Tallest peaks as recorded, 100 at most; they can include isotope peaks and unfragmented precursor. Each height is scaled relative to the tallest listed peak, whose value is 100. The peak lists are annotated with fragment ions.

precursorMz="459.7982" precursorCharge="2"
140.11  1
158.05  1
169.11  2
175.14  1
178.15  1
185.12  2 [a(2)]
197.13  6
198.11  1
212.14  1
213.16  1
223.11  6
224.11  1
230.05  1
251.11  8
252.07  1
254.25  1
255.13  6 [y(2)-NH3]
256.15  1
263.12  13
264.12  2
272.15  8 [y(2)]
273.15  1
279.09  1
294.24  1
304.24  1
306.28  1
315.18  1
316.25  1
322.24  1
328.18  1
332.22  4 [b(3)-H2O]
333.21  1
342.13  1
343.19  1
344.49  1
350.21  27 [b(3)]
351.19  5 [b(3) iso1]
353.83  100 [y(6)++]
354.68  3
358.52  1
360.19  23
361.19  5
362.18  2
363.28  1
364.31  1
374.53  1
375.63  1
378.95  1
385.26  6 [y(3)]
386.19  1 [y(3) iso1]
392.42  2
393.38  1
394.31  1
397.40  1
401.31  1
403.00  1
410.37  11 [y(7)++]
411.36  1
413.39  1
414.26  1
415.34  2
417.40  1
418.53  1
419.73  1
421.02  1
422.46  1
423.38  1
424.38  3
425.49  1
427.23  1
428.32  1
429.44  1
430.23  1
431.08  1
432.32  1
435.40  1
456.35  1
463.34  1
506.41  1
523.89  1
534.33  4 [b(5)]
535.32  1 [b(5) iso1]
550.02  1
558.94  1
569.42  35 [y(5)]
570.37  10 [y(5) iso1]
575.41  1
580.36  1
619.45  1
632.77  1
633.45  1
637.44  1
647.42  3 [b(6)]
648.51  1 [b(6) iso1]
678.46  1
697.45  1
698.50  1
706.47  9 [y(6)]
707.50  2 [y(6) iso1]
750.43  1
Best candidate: VLHIAIPR (firm, 99%)
Modifications: none | Theoretical neutral mass: 917.5811 Da | Error: +0.8 ppm | Share of listed intensity explained: 66% | Backbone bonds with an ion: 5 of 7 | Protein match: Large ribosomal subunit protein uL5 (rplE, Q601K2) | Residues: 103-110 | Species: Mesomycoplasma hyopneumoniae | Precursor neutral mass: 917.582 Da

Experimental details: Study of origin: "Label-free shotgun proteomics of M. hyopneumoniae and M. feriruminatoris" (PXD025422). Organisms in this study: Mesomycoplasma hyopneumoniae 232 and Mycoplasma feriruminatoris. The sample: strain: 232; material: cells; medium: Hayflick medium without glucose with 0.5% sodium pyruvate; time: 48 h growth. Digestion enzyme: trypsin. Instrument used: LTQ Orbitrap Velos. Fragmentation used: CID. Fragment m/z values are accurate only to about 0.5.